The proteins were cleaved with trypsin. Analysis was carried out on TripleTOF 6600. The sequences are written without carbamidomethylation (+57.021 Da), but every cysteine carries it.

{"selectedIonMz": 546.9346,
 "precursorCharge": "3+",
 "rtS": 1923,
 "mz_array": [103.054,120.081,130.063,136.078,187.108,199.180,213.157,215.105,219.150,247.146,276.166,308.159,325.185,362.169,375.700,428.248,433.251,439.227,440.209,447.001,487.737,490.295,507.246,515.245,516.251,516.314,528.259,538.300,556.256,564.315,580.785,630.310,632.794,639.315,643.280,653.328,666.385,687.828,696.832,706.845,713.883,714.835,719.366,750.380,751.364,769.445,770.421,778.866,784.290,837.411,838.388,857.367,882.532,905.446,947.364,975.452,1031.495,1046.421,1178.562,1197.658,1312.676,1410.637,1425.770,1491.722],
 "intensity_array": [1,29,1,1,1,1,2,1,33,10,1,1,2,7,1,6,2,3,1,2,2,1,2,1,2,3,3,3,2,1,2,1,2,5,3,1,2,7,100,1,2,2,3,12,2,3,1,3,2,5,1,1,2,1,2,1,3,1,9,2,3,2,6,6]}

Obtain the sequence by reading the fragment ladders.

The precursor, m/z 546.9346 with charge state 3+, has neutral mass 1637.782 Da.

Take water plus a proton (19.018) as the start and read the y series from the C-terminus:
y2 276.166: +257.148 = a gap that could be E + K, or R + T
y3 439.227: +163.061 = Y
y4 538.300: +99.073 = V
y5 653.328: +115.028 = D
y6 750.380: +97.052 = P
y7 837.411: +87.031 = S
y9 1031.495: +194.084 = a gap that could be G + H
y10 1178.562: +147.067 = F
y? 1491.722: +313.160 = a gap, left open
Spacing between the final y ion and MH+: 147.07 = F

b ladder, starting at 1.007 for a proton, read from the N-terminus:
b2 247.146: +246.139 = a gap that could be F + V
b3 362.169: +115.023 = D

Given the precursor mass, the b ion at 247.146 and the y ion at 1491.722 break bonds that are 99.07 apart: V
Given the precursor mass, the b ion at 362.169 and the y ion at 1178.562 break bonds that are 99.07 apart: V

Partial sequence: FVDVF[gap 194.084]SPDVY[gap 257.148].

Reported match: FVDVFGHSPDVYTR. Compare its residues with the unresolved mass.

194.084 = GH (calculated 194.080)
257.148 = TR (calculated 257.149)
Calculated mass 1637.784 Da; observed 1637.782 Da.

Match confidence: firm, 99%
Assigned peaks: {"120.081": "imm F", "136.078": "imm Y", "187.108": "int. VD-CO", "215.105": "int. VD", "219.150": "a2", "247.146": "b2", "276.166": "y2", "362.169": "b3", "375.700": "y6++", "439.227": "y3", "487.737": "y8++", "507.246": "y9-H2O++", "516.251": "y9++", "538.300": "y4", "580.785": "y10-H2O++", "630.310": "y11-H2O++", "639.315": "y11++", "653.328": "y5", "687.828": "y12-H2O++", "696.832": "y12++", "750.380": "y6", "837.411": "y7", "1031.495": "y9", "1178.562": "y10", "1491.722": "y13"}